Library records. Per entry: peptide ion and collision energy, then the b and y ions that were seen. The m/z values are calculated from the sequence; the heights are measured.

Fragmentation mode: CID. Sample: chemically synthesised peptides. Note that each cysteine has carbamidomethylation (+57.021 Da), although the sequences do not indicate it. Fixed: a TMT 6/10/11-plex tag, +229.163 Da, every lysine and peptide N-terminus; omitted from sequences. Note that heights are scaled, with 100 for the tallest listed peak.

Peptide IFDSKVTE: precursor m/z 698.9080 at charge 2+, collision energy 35
<pre>
- 343.2543 -> I=18 "b1"
- 525.3234 -> I=27 "b5 2+"
- 574.8576 -> I=36 "b6 2+"
- 605.3496 -> I=100 "b3"
- 625.3815 -> I=27 "b7 2+"
- 792.4664 -> I=91 "y5"
- 907.4934 -> I=18 "y6"
- 1054.5618 -> I=45 "y7"
</pre>

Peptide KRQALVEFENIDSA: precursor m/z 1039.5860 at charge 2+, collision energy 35
<pre>
- 587.4281 -> I=1 "b1"
- 642.4136 -> I=10 "b7 2+"
- 715.9478 -> I=4 "b8 2+"
- 743.5292 -> I=1 "b2"
- 780.4691 -> I=13 "b9 2+"
- 837.4906 -> I=26 "b10 2+"
- 871.5878 -> I=1 "b3"
- 894.0327 -> I=10 "b11 2+"
- 942.6249 -> I=6 "b4"
- 951.5461 -> I=100 "b12 2+"
- 995.0621 -> I=7 "b13 2+"
- 1055.7090 -> I=1 "b5"
- 1154.7773 -> I=3 "b6"
- 1283.8199 -> I=3 "b7"
- 1559.9310 -> I=1 "b9"
</pre>

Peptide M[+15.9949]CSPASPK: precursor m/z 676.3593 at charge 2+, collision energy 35
<pre>
- 364.7289 -> I=1 "y5 2+"
- 376.2757 -> I=13 "y1"
- 377.2056 -> I=12 "b1"
- 473.3285 -> I=100 "y2"
- 537.2363 -> I=11 "b2"
- 560.3605 -> I=49 "y3"
- 624.2683 -> I=38 "b3"
- 631.3976 -> I=14 "y4"
- 728.4504 -> I=71 "y5"
- 792.3582 -> I=17 "b5"
- 815.4824 -> I=53 "y6"
- 879.3902 -> I=45 "b6"
- 975.5131 -> I=29 "y7"
- 976.4429 -> I=14 "b7"
</pre>